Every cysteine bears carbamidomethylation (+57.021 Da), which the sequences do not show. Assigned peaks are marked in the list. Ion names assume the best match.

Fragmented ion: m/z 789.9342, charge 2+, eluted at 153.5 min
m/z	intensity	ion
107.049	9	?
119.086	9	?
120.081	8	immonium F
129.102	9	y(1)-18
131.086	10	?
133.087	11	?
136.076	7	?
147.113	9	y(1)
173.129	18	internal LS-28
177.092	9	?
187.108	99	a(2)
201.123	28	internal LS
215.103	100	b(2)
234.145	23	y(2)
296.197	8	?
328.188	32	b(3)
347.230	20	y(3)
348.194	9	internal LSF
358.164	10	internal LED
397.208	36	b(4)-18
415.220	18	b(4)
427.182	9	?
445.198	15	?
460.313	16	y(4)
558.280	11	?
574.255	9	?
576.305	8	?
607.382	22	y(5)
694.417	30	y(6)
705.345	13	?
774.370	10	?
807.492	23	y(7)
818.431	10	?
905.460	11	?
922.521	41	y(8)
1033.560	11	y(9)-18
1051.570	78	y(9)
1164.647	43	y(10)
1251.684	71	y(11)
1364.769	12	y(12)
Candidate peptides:
* DVLSLEDLSFLLSK (firm, 99%)
Modified residues: none
Precursor mass error: -0.9 ppm
Backbone bonds with an ion: 12 of 13
Source protein: ATPase expression protein 2, mitochondrial (AEP2, P22136)
Residues whose order the peaks leave open: D1-V2

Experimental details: This one is from Saccharomyces cerevisiae. Experimental condition: material: mitochondria. enzyme=trypsin. The mass spectrometer was Orbitrap Exploris 480.